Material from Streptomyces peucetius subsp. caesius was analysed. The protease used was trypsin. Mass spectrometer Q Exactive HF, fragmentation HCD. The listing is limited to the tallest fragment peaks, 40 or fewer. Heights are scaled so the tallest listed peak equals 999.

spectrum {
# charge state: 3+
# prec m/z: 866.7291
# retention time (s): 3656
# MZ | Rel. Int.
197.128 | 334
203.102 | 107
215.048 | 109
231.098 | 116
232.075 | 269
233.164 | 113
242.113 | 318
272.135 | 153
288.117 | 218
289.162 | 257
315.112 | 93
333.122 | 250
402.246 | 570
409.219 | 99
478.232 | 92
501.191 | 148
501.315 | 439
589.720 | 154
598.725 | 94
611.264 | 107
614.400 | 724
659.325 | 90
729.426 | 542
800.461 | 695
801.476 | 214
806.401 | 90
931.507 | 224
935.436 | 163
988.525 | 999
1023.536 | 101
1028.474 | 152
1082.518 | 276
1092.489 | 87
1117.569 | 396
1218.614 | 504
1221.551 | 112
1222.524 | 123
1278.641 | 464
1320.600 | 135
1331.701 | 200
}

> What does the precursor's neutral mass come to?
2597.165 Da, from (m/z − 1.00728) × 3.

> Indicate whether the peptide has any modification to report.
Yes. What should be reported: carbamidomethylation on C2 and carbamidomethylation on C8.

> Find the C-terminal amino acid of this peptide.
R (arginine).

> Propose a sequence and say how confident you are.
AC[Carbamidomethyl]TWSGGC[Carbamidomethyl]TNTALTEGMADLVINR
How sure: firm

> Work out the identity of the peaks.
203.102 is internal TE-CO; 231.098 is internal TE; 232.075 is b2; 272.135 is y2-NH3; 288.117 is internal TEG; 289.162 is y2; 315.112 is b3-H2O; 333.122 is b3; 402.246 is y3; 501.191 is b4-H2O; 501.315 is y4; 614.400 is y5; 729.426 is y6; 800.461 is y7; 931.507 is y8; 988.525 is y9; 1117.569 is y10; 1218.614 is y11; 1331.701 is y12
Likely interfering peptide: KAGTSVDFDGNEVPVFGTVAEAMEK [z=3] - 478.232 is y4; 806.401 is b8; 1082.518 is y10; 1278.641 is y12; 1320.600 is b13